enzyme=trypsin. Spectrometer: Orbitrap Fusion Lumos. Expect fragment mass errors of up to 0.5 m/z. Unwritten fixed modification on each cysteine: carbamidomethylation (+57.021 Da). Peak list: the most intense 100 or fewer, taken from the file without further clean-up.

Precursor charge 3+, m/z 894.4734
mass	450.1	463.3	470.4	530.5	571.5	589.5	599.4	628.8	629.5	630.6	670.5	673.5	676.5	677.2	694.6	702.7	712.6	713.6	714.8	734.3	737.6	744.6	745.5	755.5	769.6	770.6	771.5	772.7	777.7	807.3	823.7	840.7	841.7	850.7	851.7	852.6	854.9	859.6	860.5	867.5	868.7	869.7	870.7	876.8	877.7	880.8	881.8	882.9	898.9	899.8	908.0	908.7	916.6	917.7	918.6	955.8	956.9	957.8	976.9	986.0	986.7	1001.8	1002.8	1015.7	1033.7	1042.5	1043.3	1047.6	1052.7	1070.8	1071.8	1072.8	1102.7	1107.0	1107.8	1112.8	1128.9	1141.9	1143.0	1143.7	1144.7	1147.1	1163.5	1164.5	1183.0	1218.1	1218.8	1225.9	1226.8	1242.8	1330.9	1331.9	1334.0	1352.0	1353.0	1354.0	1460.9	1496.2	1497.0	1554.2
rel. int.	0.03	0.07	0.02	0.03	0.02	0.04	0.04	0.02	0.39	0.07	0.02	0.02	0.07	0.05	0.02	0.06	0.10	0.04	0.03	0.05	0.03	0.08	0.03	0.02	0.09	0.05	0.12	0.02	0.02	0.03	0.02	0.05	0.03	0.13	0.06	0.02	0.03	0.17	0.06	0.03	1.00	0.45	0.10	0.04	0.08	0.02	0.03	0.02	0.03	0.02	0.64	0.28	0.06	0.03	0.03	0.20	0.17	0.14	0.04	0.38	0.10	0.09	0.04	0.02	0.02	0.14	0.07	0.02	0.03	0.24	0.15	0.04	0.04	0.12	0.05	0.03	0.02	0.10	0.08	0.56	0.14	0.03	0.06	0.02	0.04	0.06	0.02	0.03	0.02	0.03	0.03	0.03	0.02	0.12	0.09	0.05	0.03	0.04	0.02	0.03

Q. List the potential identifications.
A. GADIIELGVPYSDPLADGPVIQAAATK
Conf.: very high
Other possibilities: n/a

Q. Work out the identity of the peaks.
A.
- 868.7: b9
- 869.7: b9+i
- 986.0: y20(2+)
- 1070.8: y11
- 955.8: y10
- 1071.8: y11+i
- 1042.5: y21(2+)
- 1352.0: y14
- 1107.0: y22(2+)
- 712.6: b7
- 1141.9: y12
- 1353.0: y14+i
- 769.6: b8
- 1143.0: y12+i
- 702.7: y7
- 1163.5: y23(2+)
- 770.6: b8+i
- 589.5: y6
- 713.6: b7+i
- 1330.9: b13
- 1331.9: b13+i
- 1128.9: b11
- 694.6: b7-H2O
- 777.7: y16(2+)
- 470.4: b5